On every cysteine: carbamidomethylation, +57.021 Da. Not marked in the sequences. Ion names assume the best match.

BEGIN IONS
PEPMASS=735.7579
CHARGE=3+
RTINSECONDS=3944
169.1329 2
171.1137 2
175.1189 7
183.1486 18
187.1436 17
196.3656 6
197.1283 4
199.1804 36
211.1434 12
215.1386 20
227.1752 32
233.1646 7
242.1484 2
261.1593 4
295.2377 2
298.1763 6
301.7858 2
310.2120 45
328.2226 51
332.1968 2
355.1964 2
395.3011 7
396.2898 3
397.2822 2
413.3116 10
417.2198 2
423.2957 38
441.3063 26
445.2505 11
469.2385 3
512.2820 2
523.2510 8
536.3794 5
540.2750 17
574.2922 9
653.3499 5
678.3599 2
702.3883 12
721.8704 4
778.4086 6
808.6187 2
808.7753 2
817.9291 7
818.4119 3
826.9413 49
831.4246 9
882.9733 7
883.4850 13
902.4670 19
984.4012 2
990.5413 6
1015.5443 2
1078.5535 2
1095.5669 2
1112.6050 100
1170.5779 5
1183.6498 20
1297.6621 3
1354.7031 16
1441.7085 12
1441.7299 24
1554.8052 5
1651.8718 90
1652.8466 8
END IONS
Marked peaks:
175.1189: y1 +R
445.2505: y4 +AAQ
574.2922: y5 +E
702.3883: y6 +K
831.4246: y7 +E
902.4670: y8 +A
1015.5443: y9 +I
1112.6050: y10 +P
1183.6498: y11 +A
1354.7031: y13 +GN
1441.7299: y14 +S
1554.8052: y15 +L
1651.8718: y16 +P
882.9733: y17^2 +L
227.1752: b2 +LI
328.2226: b3 +T
441.3063: b4 +I
1095.5669: y10-17
817.9291: y16-17^2
310.2120: b3-18
423.2957: b4-18
536.3794: b5-18
199.1804: a2
413.3116: a4
183.1486: internal LP-28
187.1436: internal IT-28
197.1283: internal IT-18
211.1434: internal LP
215.1386: internal IT
298.1763: internal PLS
355.1964: internal PLSG
469.2385: internal PLSGN
540.2750: internal PLSGNA
Best match: LITILPLSGNAPIAEKEAAQR [very strong]
Elemental formula: C98H169N27O30
Mass error: -0.5 ppm
Cleavages seen: 16 of 20
Taxon: Sordaria macrospora
Measured neutral mass: 2204.252 Da
Stretches of unproven order: G9-N10, A18-Q20

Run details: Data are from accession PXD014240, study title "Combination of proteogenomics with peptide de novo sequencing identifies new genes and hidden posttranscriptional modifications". Material from Sordaria macrospora was analysed. Conditions of this sample: strain: R19027 (wild type); genotype: wild type; genome: PRJNA391581; material: mycelium; time: 7 days; medium: BMM liquid medium; method: trypsin digestion, pH 8. The digest was prepared with trypsin.